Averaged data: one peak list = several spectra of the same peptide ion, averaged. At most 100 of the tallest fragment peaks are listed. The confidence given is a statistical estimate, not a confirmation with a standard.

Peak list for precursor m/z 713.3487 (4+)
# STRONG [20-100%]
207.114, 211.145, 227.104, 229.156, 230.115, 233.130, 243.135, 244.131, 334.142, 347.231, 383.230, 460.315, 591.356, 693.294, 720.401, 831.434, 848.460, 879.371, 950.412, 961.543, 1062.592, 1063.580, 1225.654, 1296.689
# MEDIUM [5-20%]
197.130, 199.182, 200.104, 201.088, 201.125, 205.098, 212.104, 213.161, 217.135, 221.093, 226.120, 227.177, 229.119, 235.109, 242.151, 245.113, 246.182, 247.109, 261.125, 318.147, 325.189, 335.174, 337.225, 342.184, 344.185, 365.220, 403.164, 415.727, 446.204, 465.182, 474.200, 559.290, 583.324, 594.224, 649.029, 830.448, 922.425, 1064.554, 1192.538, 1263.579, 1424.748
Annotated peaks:
| m/z | ion |
|---|---|
| 246.18 | y2 +VK |
| 347.23 | y3 +T |
| 460.32 | y4 +L |
| 591.36 | y5 +M |
| 720.40 | y6 +E |
| 848.46 | y7 +Q |
| 961.54 | y8 +L |
| 1062.59 | y9 +T |
| 1225.65 | y10 +Y |
| 1296.69 | y11 +A |
| 1424.75 | y13 +GA |
| 205.10 | b2 +FG |
| 334.14 | b3 +E |
| 465.18 | b4 +M |
| 594.22 | b5 +E |
| 693.29 | b6 +V |
| 879.37 | b7 +W |
| 950.41 | b8 +A |
| 1192.54 | b10 +LE |
| 1263.58 | b11 +A |
| 229.16 | y2-17 |
| 830.45 | y7-18 |
| 831.43 | y7-17 |
| 415.73 | y7-18^2 |
| 922.43 | a8 |
| 200.10 | internal GAA |
| 201.09 | internal EA |
| 201.13 | internal TV |
| 207.11 | internal AY-28 |
| 221.09 | internal YG |
| 229.12 | internal EV |
| 235.11 | internal AY |
| 242.15 | internal LQ |
| 243.14 | internal LE |
| 1063.58 | y9 13C |
Putative peptide: FGEMEVWALEAYGAAYTLQEMLTVK 0.99
Formula: C131H196N28O39S2
Calculated monoisotopic mass: 2849.3656 Da
Intensity explained: 67%
Cleavages seen: 20 of 24
Protein match: DNA-directed RNA polymerase subunit beta (rpoB, P0A8V2)
Protein positions: 1270-1294
Stretches of unproven order: F1-G2, L9-E10, G13-A14, V24-K25

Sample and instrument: The biological material was derived from Escherichia coli. Fragmentation method: HCD.